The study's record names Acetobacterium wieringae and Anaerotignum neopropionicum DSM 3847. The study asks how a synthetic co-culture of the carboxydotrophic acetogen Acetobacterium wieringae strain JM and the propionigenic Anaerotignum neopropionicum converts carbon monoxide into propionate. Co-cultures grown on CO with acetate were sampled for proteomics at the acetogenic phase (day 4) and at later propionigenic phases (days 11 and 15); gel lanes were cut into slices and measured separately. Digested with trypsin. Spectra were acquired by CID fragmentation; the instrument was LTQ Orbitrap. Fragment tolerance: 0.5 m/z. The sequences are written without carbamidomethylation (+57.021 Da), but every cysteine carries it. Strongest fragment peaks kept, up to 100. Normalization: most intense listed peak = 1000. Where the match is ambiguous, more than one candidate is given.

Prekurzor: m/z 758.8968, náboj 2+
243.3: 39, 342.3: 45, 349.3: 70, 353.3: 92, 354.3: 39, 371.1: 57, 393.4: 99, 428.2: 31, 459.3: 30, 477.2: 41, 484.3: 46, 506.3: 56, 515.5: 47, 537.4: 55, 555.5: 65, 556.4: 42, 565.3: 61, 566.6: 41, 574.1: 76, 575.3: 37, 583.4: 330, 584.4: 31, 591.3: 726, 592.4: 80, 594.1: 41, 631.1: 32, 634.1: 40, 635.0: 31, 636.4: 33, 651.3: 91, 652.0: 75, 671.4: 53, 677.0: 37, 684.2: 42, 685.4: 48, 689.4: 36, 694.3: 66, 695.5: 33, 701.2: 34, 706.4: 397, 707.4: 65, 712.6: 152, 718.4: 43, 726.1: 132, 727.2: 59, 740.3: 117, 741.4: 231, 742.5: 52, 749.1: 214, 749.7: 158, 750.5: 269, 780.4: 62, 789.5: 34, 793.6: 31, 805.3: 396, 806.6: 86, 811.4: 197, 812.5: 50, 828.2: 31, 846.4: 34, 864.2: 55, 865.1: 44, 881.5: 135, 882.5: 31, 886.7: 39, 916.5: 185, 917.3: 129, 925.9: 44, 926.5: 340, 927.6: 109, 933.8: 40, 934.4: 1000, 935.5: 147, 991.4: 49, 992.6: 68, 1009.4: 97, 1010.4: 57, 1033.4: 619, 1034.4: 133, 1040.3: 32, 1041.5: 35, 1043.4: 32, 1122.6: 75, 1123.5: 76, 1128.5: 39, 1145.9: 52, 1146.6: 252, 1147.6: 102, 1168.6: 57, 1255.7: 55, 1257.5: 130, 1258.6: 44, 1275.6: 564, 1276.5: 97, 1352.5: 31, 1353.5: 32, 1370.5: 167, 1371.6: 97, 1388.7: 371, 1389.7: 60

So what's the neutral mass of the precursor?
1515.779 Da, from (m/z − 1.00728) × 2.

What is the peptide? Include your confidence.
KIELVEVDNQSDK, probability 99%

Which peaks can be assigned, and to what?
349.3 y3 | 353.3 b3-H2O | 371.1 b3 | 477.2 y4 | 484.3 b4 | 555.5 a5 | 565.3 b5-H2O | 583.4 b5 | 584.4 b5 13C | 591.3 y5 | 592.4 y5 13C | 706.4 y6 | 707.4 y6 13C | 712.6 b6 | 749.7 p-H2O++ | 793.6 b7-H2O | 805.3 y7 | 811.4 b7 | 812.5 b7 13C | 916.5 y8-H2O | 926.5 b8 | 927.6 b8 13C | 934.4 y8 | 935.5 y8 13C | 1033.4 y9 | 1034.4 y9 13C | 1128.5 y10-H2O | 1146.6 y10 | 1147.6 y10 13C | 1168.6 b10 | 1255.7 b11 | 1257.5 y11-H2O | 1275.6 y11 | 1276.5 y11 13C | 1388.7 y12 | 1389.7 y12 13C

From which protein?
Leucine-, isoleucine-, valine-, threonine-, and alanine-binding protein (braC_1, A0A136WHP6, Anaerotignum neopropionicum), residues 91 to 103.

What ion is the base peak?
What appears at m/z 934.4 is y8, namely the last 8 residues (EVDNQSDK), charge 1+.